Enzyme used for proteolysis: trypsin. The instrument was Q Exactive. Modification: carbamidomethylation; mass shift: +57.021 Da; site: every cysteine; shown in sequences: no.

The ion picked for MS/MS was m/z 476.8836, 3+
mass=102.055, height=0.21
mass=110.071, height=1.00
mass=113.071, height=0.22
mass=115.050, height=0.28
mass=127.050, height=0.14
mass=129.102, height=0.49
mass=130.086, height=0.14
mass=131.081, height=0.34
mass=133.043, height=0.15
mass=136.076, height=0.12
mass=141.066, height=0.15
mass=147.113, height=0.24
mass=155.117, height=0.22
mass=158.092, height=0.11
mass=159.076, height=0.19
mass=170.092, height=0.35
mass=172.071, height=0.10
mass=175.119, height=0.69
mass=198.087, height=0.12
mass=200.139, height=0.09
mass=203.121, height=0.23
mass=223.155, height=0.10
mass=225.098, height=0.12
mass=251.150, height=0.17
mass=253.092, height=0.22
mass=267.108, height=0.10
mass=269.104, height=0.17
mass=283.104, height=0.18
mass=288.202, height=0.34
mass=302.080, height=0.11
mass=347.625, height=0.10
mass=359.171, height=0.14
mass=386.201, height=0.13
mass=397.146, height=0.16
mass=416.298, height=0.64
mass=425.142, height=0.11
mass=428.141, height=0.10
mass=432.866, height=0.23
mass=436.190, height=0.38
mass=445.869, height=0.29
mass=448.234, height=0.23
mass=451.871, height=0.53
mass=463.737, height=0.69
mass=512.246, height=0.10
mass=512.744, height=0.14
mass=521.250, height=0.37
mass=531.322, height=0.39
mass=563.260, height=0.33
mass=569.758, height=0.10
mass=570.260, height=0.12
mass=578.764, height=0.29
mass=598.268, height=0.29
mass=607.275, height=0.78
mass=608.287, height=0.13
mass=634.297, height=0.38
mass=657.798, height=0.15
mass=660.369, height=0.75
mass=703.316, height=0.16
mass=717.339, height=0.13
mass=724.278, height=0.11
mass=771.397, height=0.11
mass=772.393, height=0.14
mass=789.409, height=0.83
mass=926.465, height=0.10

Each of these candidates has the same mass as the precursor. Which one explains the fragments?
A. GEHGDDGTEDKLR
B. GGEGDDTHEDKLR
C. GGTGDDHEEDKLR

C

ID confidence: 99%
Assigned peaks: y1 +R at 175.12; y2 +L at 288.20; y3 +K at 416.30; y4 +D at 531.32; y5 +E at 660.37; y6 +E at 789.41; y7 +H at 926.47; y7(2+) at 463.74; y8(2+) +D at 521.25; y9(2+) +D at 578.76; y10(2+) +G at 607.28; y11(2+) +T at 657.80; b2 +GG at 115.05; y1-17 at 158.09; y3-17(2+) at 200.14; y6-18 at 771.40; y6-18(2+) at 386.20; y8-18(2+) at 512.25; y9-18(2+) at 569.76; y10-18(2+) at 598.27; b3-18 at 198.09; internal GT-28 at 131.08; internal GT-18 at 141.07; internal GT at 159.08; internal DH-28 at 225.10; internal DH at 253.09; internal HE at 267.11; internal GDDH at 425.14; immonium E at 102.06; immonium H at 110.07; y9-18(2+) 13C at 570.26